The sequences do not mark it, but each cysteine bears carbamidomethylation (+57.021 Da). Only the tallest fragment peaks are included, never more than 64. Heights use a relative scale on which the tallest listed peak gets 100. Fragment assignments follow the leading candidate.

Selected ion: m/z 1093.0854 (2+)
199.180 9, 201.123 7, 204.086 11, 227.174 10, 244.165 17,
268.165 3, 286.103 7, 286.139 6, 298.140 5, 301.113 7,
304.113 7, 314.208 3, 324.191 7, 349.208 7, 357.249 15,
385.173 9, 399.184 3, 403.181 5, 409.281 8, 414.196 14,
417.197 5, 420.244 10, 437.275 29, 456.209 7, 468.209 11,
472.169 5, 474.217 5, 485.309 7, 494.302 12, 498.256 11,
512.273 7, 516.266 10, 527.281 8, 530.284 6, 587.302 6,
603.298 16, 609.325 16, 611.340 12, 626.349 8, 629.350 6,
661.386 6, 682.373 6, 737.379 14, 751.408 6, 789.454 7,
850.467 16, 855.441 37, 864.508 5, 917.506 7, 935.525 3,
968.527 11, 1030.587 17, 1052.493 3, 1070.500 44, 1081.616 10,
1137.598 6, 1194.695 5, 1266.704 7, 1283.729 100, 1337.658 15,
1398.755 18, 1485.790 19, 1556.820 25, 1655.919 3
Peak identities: y3 +TTK (349.208), y4 +A (420.244), y6 +QL (661.386), y7 +Q (789.454), y8 +Q (917.506), y9 +L (1030.587), y12 +PGV (1283.729), y13 +D (1398.755), y14 +S (1485.790), y15 +A (1556.820), y16 +V (1655.919), b2 +LL (227.174), b3 +S (314.208), b5 +DT (530.284), b6 +V (629.350), y12-NH3 (1266.704), b5-H2O (512.273), b6-H2O (611.340), b7-H2O (682.373), a2 (199.180), int SDT-H2O (286.103), int SDT (304.113), int SDTV (403.181), int LSDT (417.197)
Proposed peptides:
- LLSDTVASDPGVLQQQLATTK (prob. 0.99)
Mods: none; Formula: C94H161N25O34; Precursor error: -3.4 ppm; Matched intensity: 41%; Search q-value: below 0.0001; Protein: Microtubule-actin cross-linking factor 1, isoforms 1/2/3/4 (Macf1, Q9QXZ0); Organism: Mus musculus; Order not fixed by the main ion series: D4-T5, P10-V12, Q16-L17, T19-K21

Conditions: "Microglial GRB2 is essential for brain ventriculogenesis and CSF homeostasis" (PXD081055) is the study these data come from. Taxonomy: Mus musculus. Recorded for this sample: material: whole brain; genotype: wild type (Grb2 fl/fl control). Proteolysis was carried out with trypsin. MS2 spectra: HCD, acquired on Q Exactive Plus.